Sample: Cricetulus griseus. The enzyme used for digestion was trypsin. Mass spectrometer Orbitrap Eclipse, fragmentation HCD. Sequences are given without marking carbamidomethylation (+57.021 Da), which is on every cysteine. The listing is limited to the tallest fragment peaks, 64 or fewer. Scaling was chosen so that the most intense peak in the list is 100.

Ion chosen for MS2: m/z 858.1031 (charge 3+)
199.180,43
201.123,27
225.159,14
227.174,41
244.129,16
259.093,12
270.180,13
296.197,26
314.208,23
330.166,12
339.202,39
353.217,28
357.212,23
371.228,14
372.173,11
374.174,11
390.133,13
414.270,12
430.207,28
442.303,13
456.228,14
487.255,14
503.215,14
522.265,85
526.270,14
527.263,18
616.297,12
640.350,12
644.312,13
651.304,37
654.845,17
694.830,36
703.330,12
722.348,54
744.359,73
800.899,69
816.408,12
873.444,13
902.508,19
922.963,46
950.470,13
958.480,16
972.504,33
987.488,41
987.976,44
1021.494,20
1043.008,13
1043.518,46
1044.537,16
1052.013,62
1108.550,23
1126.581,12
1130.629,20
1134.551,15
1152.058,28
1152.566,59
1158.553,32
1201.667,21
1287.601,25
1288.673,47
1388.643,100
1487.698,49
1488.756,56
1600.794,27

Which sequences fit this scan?
LGVSLEEMLLVTEDALHAEPYSR - high, 99%

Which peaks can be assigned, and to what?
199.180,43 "internal-LL-CO"
201.123,27 "internal-SL"
225.159,14 "?"
227.174,41 "internal-LL"
244.129,16 "internal-GVS"
259.093,12 "internal-EE"
270.180,13 "b(3)"
296.197,26 "internal-LVT-H2O"
314.208,23 "internal-LVT"
330.166,12 "internal-SLE"
339.202,39 "b(4)-H2O"
353.217,28 "?"
357.212,23 "b(4)"
371.228,14 "?"
372.173,11 "internal-LEE"
374.174,11 "internal-EML"
390.133,13 "internal-EEM"
414.270,12 "?"
430.207,28 "y(7)^2"
442.303,13 "?"
456.228,14 "?"
487.255,14 "internal-EMLL"
503.215,14 "internal-LEEM"
522.265,85 "y(4)"
526.270,14 "?"
527.263,18 "?"
616.297,12 "?"
640.350,12 "?"
644.312,13 "y(11)^2"
651.304,37 "y(5)"
654.845,17 "?"
694.830,36 "y(12)^2"
703.330,12 "?"
722.348,54 "y(6)"
744.359,73 "y(13)^2"
800.899,69 "y(14)^2"
816.408,12 "?"
873.444,13 "?"
902.508,19 "?"
922.963,46 "y(16)^2"
950.470,13 "?"
958.480,16 "?"
972.504,33 "b(9)"
987.488,41 "y(17)^2"
987.976,44 "?"
1021.494,20 "?"
1043.008,13 "y(18)-H2O^2"
1043.518,46 "y(9)"
1044.537,16 "?"
1052.013,62 "y(18)^2"
1108.550,23 "y(19)^2"
1126.581,12 "?"
1130.629,20 "?"
1134.551,15 "?"
1152.058,28 "y(20)^2"
1152.566,59 "y(20)^2 iso1"
1158.553,32 "y(10)"
1201.667,21 "?"
1287.601,25 "y(11)"
1288.673,47 "?"
1388.643,100 "y(12)"
1487.698,49 "y(13)"
1488.756,56 "?"
1600.794,27 "b(15)"